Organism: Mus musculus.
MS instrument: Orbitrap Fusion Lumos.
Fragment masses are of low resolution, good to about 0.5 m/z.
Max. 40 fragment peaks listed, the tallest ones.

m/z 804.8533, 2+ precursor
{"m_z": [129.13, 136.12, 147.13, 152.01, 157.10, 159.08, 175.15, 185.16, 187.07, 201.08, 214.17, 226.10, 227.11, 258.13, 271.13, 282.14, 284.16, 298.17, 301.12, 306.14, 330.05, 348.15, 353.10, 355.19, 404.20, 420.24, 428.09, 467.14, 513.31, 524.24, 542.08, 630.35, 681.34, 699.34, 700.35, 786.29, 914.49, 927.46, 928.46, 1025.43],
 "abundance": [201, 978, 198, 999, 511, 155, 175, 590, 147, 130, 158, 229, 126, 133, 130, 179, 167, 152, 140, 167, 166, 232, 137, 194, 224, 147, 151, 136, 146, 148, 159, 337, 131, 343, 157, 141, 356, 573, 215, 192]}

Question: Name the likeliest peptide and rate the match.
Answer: ALVNGEPMS[Phospho]PEAGEK
Conf.: very high

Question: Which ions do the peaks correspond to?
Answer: y1-H2O = 129.13, y1 = 147.13, a2 = 157.10, b2 = 185.16, y2-H2O = 258.13, b3 = 284.16, y4 = 404.20, y9²⁺ = 513.31, y6 = 630.35, b7 = 681.34, y7-H3PO4 = 699.34, y7-H3PO4 M+1 = 700.35, y9-H3PO4 = 927.46, y9 = 1025.43

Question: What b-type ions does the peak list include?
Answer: b2, b3 and b7.

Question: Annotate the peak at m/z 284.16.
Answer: Ion: b3. m/z: 284.16. Corresponds to the first 3 residues (ALV), charge 1+.

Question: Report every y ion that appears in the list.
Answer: y1, y4, y6 and y9.